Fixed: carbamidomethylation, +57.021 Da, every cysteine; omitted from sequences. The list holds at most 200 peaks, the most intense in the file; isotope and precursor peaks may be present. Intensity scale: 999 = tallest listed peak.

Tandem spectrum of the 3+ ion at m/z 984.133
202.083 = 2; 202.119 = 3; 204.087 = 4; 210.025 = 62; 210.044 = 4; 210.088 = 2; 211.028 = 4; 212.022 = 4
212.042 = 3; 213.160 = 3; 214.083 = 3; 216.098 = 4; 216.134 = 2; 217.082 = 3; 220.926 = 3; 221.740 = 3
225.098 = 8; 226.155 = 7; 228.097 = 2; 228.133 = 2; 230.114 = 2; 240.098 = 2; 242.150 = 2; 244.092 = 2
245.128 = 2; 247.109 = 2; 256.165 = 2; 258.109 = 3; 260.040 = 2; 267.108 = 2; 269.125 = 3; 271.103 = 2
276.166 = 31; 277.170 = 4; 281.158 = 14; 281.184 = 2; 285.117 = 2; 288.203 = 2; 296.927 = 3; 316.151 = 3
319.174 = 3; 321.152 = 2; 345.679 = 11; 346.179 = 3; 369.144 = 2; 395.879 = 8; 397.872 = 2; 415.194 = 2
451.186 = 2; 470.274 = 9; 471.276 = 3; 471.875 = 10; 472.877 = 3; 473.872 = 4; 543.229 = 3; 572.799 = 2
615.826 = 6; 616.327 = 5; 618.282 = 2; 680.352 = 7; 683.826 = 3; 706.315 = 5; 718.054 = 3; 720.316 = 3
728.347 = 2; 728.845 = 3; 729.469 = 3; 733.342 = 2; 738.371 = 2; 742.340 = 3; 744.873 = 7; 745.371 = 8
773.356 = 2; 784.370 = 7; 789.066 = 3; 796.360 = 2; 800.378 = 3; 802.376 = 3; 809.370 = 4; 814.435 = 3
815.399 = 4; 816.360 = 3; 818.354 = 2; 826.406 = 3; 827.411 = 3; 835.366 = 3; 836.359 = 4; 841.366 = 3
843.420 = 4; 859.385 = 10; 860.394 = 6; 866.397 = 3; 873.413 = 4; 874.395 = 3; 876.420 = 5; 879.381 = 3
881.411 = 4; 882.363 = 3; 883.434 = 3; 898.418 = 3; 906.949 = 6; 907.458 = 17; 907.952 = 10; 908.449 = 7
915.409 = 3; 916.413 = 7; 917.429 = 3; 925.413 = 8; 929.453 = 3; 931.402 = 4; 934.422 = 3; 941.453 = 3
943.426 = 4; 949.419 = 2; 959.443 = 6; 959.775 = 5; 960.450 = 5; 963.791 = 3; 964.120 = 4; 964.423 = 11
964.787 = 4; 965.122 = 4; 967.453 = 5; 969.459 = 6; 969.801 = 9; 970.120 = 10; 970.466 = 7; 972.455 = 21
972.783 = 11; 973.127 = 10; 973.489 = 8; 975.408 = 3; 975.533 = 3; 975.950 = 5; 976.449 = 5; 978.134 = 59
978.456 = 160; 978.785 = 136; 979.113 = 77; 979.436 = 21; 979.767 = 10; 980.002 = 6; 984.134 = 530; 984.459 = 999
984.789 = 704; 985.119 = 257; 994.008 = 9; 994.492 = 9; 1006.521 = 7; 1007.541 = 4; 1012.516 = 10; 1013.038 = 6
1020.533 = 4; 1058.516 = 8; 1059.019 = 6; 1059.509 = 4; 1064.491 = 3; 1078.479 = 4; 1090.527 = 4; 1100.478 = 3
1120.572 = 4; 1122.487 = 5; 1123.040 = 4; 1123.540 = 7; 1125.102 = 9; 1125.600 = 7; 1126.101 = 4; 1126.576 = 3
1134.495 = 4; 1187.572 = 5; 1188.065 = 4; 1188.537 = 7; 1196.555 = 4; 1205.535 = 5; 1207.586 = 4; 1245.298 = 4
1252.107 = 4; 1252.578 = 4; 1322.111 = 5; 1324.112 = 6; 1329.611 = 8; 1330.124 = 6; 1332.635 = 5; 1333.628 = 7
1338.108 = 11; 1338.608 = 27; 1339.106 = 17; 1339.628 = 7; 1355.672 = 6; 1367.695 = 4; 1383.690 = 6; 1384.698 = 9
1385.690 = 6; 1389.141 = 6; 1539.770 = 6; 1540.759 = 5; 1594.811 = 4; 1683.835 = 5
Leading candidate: QYREEEELQQEEEQLLGEERETR (confidence 0.90)
Molecular formula: C121H192N36O50
Cleavages seen: 13 of 22
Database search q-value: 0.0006
Neutral mass: 2949.377 Da
Annotation: 230.114 int QE-CO, 240.098 int QE-H2O, 242.150 int LQ, 258.109 int QE, 276.166 y2, 277.170 y2 M+1, 281.158 y4 2+, 345.679 y5 2+, 346.179 y5 2+ M+1, 415.194 int REE, 615.826 y10 2+, 616.327 y10 2+ M+1, 680.352 y11 2+, 706.315 b5, 744.873 y12 2+, 745.371 y12 2+ M+1, 796.360 b12 2+, 800.378 y13-H2O 2+, 802.376 y6-NH3, 835.366 b6, 859.385 y7-NH3, 860.394 y7-NH3 M+1, 873.413 y14 2+, 876.420 y7, 964.423 b7, 972.455 y8-NH3, 978.134 precursor-H2O 3+, 978.456 precursor-NH3 3+, 978.785 precursor-NH3 3+ M+1, 979.113 precursor-NH3 3+ M+2, 984.134 precursor 3+, 994.008 y16 2+, 1058.516 y17 2+, 1059.019 y17 2+ M+1, 1122.487 b18-NH3 2+, 1123.040 y18 2+, 1123.540 y18 2+ M+1, 1187.572 y19 2+, 1188.065 y19 2+ M+1, 1188.537 b9-NH3, 1205.535 b9, 1329.611 b21-NH3 2+, 1333.628 b10, 1338.108 b21 2+, 1338.608 b21 2+ M+1, 1339.106 b21 2+ M+2

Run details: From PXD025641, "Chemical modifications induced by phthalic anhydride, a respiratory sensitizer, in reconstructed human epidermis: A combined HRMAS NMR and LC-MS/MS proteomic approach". Sample organism: Homo sapiens. Proteins precipitated with ammonium acetate in methanol, reduced with DTT, alkylated with iodoacetamide, trypsin digested; C18 nanoLC (160 min gradient), Orbitrap with HCD fragmentation, data-dependent MS/MS. Experimental condition: material: reconstructed human epidermis. Proteins were cut into peptides with trypsin. Measurements were performed with Q Exactive HF as the instrument.